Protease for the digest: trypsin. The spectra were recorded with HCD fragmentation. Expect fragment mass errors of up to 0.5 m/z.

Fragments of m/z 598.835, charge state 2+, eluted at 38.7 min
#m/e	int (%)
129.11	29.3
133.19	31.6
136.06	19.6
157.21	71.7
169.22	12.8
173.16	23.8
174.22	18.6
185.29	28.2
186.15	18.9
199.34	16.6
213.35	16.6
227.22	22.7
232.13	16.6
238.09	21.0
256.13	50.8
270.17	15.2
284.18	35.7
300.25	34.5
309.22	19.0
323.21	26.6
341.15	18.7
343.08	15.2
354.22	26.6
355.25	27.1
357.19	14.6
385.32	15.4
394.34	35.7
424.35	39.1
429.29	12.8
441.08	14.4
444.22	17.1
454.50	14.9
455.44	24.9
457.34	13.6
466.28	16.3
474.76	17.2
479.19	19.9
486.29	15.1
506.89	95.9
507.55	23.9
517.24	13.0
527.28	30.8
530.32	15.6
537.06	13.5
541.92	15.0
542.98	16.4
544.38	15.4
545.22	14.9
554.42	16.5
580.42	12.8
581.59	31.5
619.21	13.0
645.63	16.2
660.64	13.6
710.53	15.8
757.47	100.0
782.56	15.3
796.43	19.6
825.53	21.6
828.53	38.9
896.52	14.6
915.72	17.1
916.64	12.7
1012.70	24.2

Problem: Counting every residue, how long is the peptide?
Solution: Number of residues: 13.

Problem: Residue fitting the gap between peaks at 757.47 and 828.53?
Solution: The residue mass of alanine (A) is 71.04, which matches the gap of 71.06.

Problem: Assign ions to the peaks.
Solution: 660.64 (y7), 757.47 (y8 +P), 828.53 (y9 +A), 915.72 (y10 +S), 1012.70 (y11 +P), 506.89 (y11²⁺), 185.29 (b2 +AL), 129.11 (y1-H2O), 457.34 (y5-NH3), 544.38 (y6-NH3), 157.21 (a2), 916.64 (y10+i)

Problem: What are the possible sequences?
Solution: ALPSAPVSQAAGK
P(correct): 0.99

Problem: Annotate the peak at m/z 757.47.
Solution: The peak at m/z 757.47 is y8: the last 8 residues (PVSQAAGK), charge 1+.

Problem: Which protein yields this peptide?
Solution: Yellow-related protein (DR_1790, Q9RTH4), residues 25 to 37.

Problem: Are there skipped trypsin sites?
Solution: No, none.